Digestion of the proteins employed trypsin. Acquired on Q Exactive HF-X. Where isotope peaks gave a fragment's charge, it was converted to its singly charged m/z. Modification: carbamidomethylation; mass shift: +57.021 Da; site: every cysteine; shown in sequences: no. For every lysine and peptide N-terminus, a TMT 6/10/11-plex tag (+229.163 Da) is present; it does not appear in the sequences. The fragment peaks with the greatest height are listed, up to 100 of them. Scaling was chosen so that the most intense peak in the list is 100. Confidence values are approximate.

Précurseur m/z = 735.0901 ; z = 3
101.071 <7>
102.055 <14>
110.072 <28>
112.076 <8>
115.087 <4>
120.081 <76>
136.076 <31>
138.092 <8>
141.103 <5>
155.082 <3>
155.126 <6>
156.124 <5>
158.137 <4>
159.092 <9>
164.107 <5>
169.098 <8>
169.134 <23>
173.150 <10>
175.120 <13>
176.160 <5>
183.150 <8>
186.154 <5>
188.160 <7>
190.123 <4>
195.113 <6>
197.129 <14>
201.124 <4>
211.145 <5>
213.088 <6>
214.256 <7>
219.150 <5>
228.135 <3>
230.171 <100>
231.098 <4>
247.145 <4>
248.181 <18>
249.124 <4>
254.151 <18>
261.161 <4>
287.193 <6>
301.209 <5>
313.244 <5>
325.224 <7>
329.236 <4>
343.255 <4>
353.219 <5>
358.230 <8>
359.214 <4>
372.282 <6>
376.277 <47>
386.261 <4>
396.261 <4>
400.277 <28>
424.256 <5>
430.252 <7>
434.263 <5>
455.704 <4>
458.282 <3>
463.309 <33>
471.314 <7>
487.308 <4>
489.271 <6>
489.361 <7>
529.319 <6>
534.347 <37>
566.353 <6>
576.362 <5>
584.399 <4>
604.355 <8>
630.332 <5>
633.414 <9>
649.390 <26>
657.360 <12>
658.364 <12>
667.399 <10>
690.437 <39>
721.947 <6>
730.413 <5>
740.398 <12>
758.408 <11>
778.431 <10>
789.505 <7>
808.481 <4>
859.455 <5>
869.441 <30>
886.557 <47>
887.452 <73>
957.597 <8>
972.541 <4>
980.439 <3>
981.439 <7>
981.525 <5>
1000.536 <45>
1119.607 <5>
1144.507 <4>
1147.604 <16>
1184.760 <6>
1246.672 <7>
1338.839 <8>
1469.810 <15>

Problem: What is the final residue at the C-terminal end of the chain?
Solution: Residue: lysine (K).

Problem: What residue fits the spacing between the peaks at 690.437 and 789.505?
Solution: The gap amounts to 99.068; the matching residue is valine (V) at residue mass 99.068.

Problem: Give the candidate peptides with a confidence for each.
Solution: GLPCTELFVAPVGVASK [0.99]

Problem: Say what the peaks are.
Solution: 376.277 -> y1 | 463.309 -> y2 | 534.347 -> y3 | 633.414 -> y4 | 690.437 -> y5 | 789.505 -> y6 | 886.557 -> y7 | 957.597 -> y8 | 287.193 -> b1 | 400.277 -> b2 | 657.360 -> b4 | 758.408 -> b5 | 887.452 -> b6 | 1000.536 -> b7 | 1147.604 -> b8 | 1246.672 -> b9 | 740.398 -> b5-H2O | 869.441 -> b6-H2O | 372.282 -> a2 | 730.413 -> a5 | 859.455 -> a6 | 972.541 -> a7 | 1119.607 -> a8 | 141.103 -> int. AP-CO | 169.098 -> int. AP | 169.134 -> int. PV-CO | 183.150 -> int. LP-CO | 197.129 -> int. PV | 211.145 -> int. LP | 213.088 -> int. TE-H2O | 219.150 -> int. FV-CO | 228.135 -> int. GVA | 231.098 -> int. TE | 247.145 -> int. FV | 254.151 -> int. PVG | 261.161 -> int. LF | 353.219 -> int. PVGV | 424.256 -> int. PVGVA | 489.271 -> int. ELFV | 102.055 -> immonium E | 120.081 -> immonium F | 230.171 -> tag ion

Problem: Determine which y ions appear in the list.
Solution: y1, y2, y3, y4, y5, y6, y7 and y8.

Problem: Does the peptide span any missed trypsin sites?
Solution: No, none.

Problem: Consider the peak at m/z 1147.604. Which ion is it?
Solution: mz=1147.604; ion=b8; description=the first 8 residues (GLPCTELF), charge 1+